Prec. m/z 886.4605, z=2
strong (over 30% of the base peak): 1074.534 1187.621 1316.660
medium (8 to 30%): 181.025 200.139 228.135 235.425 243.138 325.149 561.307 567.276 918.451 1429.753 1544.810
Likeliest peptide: NLLDELASREQEVQK
Reliability: 0.90
Modifications: none
Formula: C74H126N22O28
Theoretical neutral mass: 1770.9112 Da
Intensity explained: 66%
Cleavages seen: 4 of 14
Source protein: Periplakin (Ppl, Q9R269)
Species: Mus musculus
Precursor neutral mass: 1770.906 Da
Residues the ladder does not order: N1-L2, L3-D4, A7-K15
Ions assigned: 1074.534 -> y9, 1187.621 -> y10, 1316.660 -> y11, 1544.810 -> y13, 228.135 -> b2, 567.276 -> b5-H2O, 200.139 -> a2

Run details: Taxonomy: Mus musculus. For digestion, trypsin was used. Fragmentation: HCD; instrument: Orbitrap Exploris 480.